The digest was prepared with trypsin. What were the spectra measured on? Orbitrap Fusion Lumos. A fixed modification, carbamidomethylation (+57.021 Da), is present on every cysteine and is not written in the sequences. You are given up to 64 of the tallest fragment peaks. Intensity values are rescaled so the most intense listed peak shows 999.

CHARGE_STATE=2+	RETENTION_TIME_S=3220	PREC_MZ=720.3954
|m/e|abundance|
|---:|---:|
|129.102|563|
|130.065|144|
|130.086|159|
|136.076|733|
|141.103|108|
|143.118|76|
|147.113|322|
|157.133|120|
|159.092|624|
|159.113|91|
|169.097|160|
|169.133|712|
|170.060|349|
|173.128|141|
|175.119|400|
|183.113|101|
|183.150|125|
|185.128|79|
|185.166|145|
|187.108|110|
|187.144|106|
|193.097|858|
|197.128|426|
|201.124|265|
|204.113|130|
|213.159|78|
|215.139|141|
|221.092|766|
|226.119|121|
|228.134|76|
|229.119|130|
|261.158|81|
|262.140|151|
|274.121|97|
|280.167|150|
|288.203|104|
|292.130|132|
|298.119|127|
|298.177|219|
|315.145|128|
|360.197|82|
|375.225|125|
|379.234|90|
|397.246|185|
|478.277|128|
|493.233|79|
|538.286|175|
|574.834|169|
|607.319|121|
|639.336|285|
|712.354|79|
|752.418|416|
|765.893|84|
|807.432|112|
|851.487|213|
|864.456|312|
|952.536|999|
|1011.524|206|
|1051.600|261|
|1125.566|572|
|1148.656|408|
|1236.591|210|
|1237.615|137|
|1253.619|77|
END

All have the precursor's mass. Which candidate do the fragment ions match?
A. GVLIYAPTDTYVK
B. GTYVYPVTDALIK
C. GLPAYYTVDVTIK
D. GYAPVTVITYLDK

D, i.e. GYAPVTVITYLDK. For the b and y ions, the match counts are 1 for A, 1 for B, 1 for C and 13 for D.

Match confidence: very strong
Annotation:
* 952.536 = y8
* 193.097 = a2
* 221.092 = b2
* 136.076 = Y immonium
* 169.133 = internal PV-CO
* 129.102 = y1-H2O
* 197.128 = internal PV
* 752.418 = y6
* 1148.656 = y10
* 147.113 = y1
* 639.336 = y5
* 201.124 = internal VT
* 1051.600 = y9
* 298.177 = internal PVT
* 851.487 = y7
* 397.246 = internal PVTV
* 538.286 = y4
* 574.834 = y10 2+
* 169.097 = internal AP
* 130.086 = y1-NH3
* 262.140 = y2
* 280.167 = internal PVT-H2O
* 185.166 = internal VI-CO
* 215.139 = internal IT
* 173.128 = internal VT-CO
* 292.130 = b3
* 229.119 = internal LD
* 375.225 = y3
* 141.103 = internal AP-CO
* 187.144 = internal IT-CO
* 183.113 = internal VT-H2O
* 274.121 = b3-H2O
* 493.233 = internal TYLD
* 213.159 = internal VI